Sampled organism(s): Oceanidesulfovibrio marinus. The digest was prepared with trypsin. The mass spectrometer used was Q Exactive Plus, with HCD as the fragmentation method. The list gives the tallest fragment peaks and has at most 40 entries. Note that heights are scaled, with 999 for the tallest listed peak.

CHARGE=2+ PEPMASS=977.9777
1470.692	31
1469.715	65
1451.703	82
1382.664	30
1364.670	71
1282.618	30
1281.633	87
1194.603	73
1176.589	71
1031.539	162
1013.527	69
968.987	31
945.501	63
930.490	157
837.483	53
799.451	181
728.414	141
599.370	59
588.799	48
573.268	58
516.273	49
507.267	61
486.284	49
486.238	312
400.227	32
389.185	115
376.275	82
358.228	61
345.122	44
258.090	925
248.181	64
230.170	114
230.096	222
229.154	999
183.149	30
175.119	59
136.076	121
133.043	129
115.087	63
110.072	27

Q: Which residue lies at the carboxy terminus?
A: Leucine or isoleucine [L/I].

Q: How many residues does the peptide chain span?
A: 15 residues in total.

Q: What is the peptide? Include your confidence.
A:
1. [+229.1629]-QQLEAMTYSTSPC[+57.0215]PI (99%)

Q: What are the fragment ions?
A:
ion	m/z
y2	229.154
y3	389.185
y4	486.238
y5	573.268
b1	358.228
b2	486.284
b3	599.370
b4	728.414
b5	799.451
b6	930.490
b7	1031.539
b8	1194.603
b9	1281.633
b11	1469.715
b7-H2O	1013.527
b8-H2O	1176.589
b10-H2O	1364.670
b11-H2O	1451.703
internal PC[+57.0215]-CO	230.096
internal PC[+57.0215]	258.090
internal SPC[+57.0215]	345.122
immonium C(cam)	133.043
immonium Y	136.076
intact tag	230.170

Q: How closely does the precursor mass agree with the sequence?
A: The theoretical m/z is 977.9762, which gives an error of +1.5 ppm.

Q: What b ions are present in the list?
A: b1, b2, b3, b4, b5, b6, b7, b8, b9 and b11.

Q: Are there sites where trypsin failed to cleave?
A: No, none.